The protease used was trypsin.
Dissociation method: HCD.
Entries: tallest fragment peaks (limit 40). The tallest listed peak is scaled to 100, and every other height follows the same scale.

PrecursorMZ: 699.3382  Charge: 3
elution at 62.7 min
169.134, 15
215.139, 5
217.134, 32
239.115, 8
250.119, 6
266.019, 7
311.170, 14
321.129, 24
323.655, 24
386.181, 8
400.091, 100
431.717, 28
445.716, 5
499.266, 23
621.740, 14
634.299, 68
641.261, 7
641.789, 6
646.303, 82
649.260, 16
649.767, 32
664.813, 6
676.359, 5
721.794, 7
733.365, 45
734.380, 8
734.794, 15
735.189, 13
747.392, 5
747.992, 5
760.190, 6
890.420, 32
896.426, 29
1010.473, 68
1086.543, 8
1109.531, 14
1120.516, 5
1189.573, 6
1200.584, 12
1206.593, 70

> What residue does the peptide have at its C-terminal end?
Arginine (R).

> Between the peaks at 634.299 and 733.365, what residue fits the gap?
A residue mass of 99.068, that of valine (V), matches the observed gap of 99.066.

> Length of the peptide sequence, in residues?
Length: 17 residues.

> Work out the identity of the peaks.
634.299 y5 | 733.365 y6 | 896.426 y7 | 1010.473 y8 | 1109.531 y9 | 1206.593 y10 | 239.115 b2 | 386.181 b3 | 499.266 b4 | 646.303 b5 | 323.655 b5++ | 890.420 b7 | 445.716 b7++ | 1086.543 b9 | 1200.584 b10 | 1189.573 y10-NH3 | 311.170 int PVN

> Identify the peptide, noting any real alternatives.
THFLM[Oxidation]PFPVNYVGEC[Carbamidomethyl]IR [0.99]